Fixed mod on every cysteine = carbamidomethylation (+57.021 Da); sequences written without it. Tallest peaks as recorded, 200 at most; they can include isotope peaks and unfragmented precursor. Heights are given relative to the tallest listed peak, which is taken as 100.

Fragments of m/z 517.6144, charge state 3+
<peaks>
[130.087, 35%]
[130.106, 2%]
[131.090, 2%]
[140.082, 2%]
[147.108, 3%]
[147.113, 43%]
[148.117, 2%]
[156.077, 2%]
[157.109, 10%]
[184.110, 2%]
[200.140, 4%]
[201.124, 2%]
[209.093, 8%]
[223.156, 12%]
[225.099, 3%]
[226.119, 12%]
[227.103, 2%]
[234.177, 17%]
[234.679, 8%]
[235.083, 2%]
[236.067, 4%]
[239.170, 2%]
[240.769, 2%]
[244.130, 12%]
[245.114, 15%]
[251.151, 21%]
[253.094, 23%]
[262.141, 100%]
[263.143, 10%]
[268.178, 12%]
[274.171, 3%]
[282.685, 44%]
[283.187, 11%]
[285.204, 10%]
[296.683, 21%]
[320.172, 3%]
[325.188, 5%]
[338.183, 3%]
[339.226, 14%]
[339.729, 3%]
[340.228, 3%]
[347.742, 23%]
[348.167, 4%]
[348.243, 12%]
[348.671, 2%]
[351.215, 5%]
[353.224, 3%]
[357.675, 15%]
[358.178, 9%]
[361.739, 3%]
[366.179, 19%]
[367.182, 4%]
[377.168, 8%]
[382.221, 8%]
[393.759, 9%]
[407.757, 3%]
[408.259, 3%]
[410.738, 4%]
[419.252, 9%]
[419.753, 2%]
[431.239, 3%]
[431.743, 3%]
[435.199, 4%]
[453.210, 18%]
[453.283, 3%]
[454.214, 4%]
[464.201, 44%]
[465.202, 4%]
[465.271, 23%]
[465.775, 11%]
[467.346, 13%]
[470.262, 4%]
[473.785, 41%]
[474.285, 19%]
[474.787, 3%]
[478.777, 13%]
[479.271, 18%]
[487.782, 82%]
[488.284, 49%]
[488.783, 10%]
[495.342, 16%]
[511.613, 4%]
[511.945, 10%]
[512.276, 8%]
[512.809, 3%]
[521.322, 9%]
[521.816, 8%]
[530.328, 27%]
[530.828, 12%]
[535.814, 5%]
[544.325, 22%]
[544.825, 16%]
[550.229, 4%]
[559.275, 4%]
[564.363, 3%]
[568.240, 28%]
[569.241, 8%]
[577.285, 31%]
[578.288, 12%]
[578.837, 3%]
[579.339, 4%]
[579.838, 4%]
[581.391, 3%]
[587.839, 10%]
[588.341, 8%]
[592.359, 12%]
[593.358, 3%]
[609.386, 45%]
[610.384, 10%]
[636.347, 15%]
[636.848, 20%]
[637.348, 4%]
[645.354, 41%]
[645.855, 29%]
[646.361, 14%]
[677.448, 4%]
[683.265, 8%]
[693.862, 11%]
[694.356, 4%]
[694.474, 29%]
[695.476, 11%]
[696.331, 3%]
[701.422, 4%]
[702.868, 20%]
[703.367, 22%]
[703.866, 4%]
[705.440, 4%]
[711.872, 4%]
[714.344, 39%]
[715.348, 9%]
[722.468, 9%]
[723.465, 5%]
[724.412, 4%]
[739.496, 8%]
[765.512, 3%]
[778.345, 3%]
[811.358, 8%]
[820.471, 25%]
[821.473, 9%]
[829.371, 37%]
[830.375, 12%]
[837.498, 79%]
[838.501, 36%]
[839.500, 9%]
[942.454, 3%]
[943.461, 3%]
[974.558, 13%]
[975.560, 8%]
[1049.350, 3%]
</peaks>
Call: RKPLNIDHLSDDK
Assignment confidence: 0.99
Modified residues: none; Monoisotopic mass: 1549.8213 Da; Explained intensity: 75%; Cleavages seen: 10 of 12; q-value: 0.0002; From protein: Troponin T, fast skeletal muscle (Tnnt3, Q9QZ47); Organism: Mus musculus; Order not fixed by the main ion series: R1-K2, P3-L4
Ion assignments: 130.087 y(1)-17 | 131.090 y(1)-17 isotope | 147.113 y(1) | 148.117 y(1) isotope | 201.124 internal-LS | 223.156 internal-HL-28 | 225.099 internal-DH-28 | 239.170 b(4)-18^2 | 244.130 y(2)-18 | 245.114 y(2)-17 | 251.151 internal-HL | 253.094 internal-DH | 262.141 y(2) | 263.143 y(2) isotope | 268.178 b(2)-17 | 285.204 b(2) | 296.683 b(5)-17^2 | 320.172 internal-HLS-18 | 325.188 internal-PLN | 338.183 internal-HLS | 353.224 b(6)-17^2 | 357.675 y(6)^2 | 358.178 y(6)^2 isotope | 361.739 b(6)^2 | 366.179 internal-IDH | 367.182 internal-IDH isotope | 377.168 y(3) | 410.738 b(7)-17^2 | 419.252 b(7)^2 | 419.753 b(7)^2 isotope | 453.210 internal-DHLS | 453.283 internal-KPLN | 454.214 internal-DHLS isotope | 464.201 y(4) | 465.202 y(4) isotope | 467.346 a(4) | 478.777 b(8)-18^2 | 479.271 b(8)-17^2 | 487.782 b(8)^2 | 488.284 b(8)^2 isotope | 488.783 b(8)^2 2nd isotope | 495.342 b(4) | 511.613 precursor-18^3 | 511.945 precursor-17^3 | 512.276 precursor-17^3 isotope | 535.814 b(9)-17^2 | 544.325 b(9)^2 | 544.825 b(9)^2 isotope | 559.275 y(5)-18 | 577.285 y(5) | 578.288 y(5) isotope | 578.837 b(10)-18^2 | 579.339 b(10)-18^2 isotope | 579.838 b(10)-18^2 2nd isotope | 581.391 a(5) | 587.839 b(10)^2 | 588.341 b(10)^2 isotope | 592.359 b(5)-17 | 593.358 b(5)-17 isotope | 609.386 b(5) | 610.384 b(5) isotope | 636.347 b(11)-18^2 | 636.848 b(11)-18^2 isotope | 637.348 b(11)-18^2 2nd isotope | 645.354 b(11)^2 | 645.855 b(11)^2 isotope | 646.361 b(11)^2 2nd isotope | 693.862 b(12)-18^2 | 694.474 a(6) | 695.476 a(6) isotope | 696.331 y(6)-18 | 702.868 b(12)^2 | 703.367 b(12)^2 isotope | 703.866 b(12)^2 2nd isotope | 705.440 b(6)-17 | 714.344 y(6) | 715.348 y(6) isotope | 722.468 b(6) | 723.465 b(6) isotope | 811.358 y(7)-18 | 820.471 b(7)-17 | 821.473 b(7)-17 isotope | 829.371 y(7) | 830.375 y(7) isotope | 837.498 b(7) | 838.501 b(7) isotope | 839.500 b(7) 2nd isotope | 942.454 y(8) | 943.461 y(8) isotope | 974.558 b(8) | 975.560 b(8) isotope

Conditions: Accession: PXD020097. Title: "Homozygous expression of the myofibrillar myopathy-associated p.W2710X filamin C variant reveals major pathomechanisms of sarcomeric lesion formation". The biological material was derived from Mus musculus. Conditions of this sample: material: soleus muscle fiber sarcoplasm, laser-microdissected; extract: tryptic digest. Protease: trypsin. The data come from Q Exactive.